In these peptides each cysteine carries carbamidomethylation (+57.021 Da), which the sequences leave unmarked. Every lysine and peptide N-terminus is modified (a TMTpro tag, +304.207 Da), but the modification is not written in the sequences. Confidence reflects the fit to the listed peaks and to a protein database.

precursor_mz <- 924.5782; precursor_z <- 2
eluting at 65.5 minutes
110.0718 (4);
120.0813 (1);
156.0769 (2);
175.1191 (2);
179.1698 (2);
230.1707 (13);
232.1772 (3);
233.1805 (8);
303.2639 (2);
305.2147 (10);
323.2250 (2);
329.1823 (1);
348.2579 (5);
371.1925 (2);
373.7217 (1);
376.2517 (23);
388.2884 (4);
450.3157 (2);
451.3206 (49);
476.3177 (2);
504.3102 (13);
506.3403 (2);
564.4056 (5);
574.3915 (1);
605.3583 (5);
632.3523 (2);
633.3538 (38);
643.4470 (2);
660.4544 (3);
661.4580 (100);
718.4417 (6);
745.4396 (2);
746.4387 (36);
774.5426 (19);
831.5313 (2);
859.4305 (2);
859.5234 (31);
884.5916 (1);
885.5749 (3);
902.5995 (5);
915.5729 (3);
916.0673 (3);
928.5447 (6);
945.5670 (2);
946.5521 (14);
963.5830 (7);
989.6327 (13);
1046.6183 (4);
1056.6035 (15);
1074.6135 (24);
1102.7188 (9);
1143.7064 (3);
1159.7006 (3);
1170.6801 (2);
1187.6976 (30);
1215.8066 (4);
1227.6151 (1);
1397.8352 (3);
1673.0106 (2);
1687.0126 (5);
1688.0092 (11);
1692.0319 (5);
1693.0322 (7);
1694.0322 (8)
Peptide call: AQEILSQLPIK (confidence 0.99)
Mods: only the fixed ones; Elemental formula: C72[13C]14H148N16[15N]4O23; Monoisotopic mass: 1847.1377 Da; Precursor mass error: +2.2 ppm; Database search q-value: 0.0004; Source protein: Glutaredoxin-1 (GLRX, P35754); Species: Homo sapiens; Measured neutral mass: 1847.142 Da; Residues the ladder does not order: none
Annotation: 451.3206 y1 +K; 564.4056 y2 +I; 661.4580 y3 +P; 774.5426 y4 +L; 902.5995 y5 +Q; 989.6327 y6 +S; 1102.7188 y7 +L; 1215.8066 y8 +I; 376.2517 b1 +A; 504.3102 b2 +Q; 633.3538 b3 +E; 746.4387 b4 +I; 859.5234 b5 +L; 946.5521 b6 +S; 1074.6135 b7 +Q; 1187.6976 b8 +L; 1397.8352 b10 +PI; 643.4470 y3-H2O; 885.5749 y5-NH3; 928.5447 b6-H2O; 1056.6035 b7-H2O; 1170.6801 b8-NH3; 348.2579 a1; 476.3177 a2; 605.3583 a3; 718.4417 a4; 831.5313 a5; 1046.6183 a7; 1159.7006 a8; 915.5729 precursor-H2O++; 916.0673 precursor-NH3++; 329.1823 internal-LSQ; 371.1925 internal-QEI; 305.2147 whole tag

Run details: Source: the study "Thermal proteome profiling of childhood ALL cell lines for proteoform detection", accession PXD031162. The sample was prepared from Homo sapiens. Thermal proteome profiling of 20 childhood B cell precursor acute lymphoblastic leukemia cell lines was used to detect functional proteoform groups from peptide melting curves and to link proteoform thermal stability to drug sensitivity. Each TMTpro 16-plex set combines eight heating temperatures (41–63 °C) of two cell lines and was deeply fractionated by HiRIEF before LC-MS/MS. Experimental condition: material: cells; health: childhood B cell precursor acute lymphoblastic leukemia; extract: soluble protein after heat treatment; fraction: 55. Digestion was done with trypsin. Fragmentation: HCD; instrument: Q Exactive HF.